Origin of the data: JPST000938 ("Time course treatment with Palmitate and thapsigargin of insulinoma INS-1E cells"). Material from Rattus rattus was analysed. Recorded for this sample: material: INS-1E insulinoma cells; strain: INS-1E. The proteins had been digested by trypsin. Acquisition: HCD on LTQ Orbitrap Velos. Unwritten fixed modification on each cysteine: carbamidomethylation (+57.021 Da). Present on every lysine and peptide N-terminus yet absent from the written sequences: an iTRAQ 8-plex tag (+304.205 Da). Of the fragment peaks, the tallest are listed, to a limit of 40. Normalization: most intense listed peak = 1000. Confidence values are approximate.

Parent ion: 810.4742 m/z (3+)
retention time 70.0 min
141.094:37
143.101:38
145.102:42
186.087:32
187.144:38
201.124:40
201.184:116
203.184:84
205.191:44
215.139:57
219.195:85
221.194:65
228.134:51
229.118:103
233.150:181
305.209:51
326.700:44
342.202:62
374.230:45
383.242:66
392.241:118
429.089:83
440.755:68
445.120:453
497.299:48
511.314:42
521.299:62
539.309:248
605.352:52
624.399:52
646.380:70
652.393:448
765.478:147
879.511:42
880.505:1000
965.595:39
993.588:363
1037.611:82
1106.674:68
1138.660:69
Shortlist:
  SFLLDLLNATGKDSLTL (0.99)
Precursor mass error: -1.3 ppm | Bonds covered: 11 of 16
Matched peaks:
| m/z | ion |
|---|---|
| 186.087 | int(NA) |
| 201.124 | int(SL) |
| 215.139 | y2-H2O |
| 228.134 | int(LN) |
| 229.118 | int(LD) |
| 233.150 | y2 |
| 305.209 | cleaved tag |
| 342.202 | int(LLD) |
| 392.241 | b1 |
| 511.314 | a2 |
| 521.299 | b2-H2O |
| 539.309 | b2 |
| 605.352 | y9^2 |
| 624.399 | a3 |
| 652.393 | b3 |
| 765.478 | b4 |
| 880.505 | b5 |
| 965.595 | a6 |
| 993.588 | b6 |
| 1037.611 | y7 |
| 1106.674 | b7 |
| 1138.660 | y8 |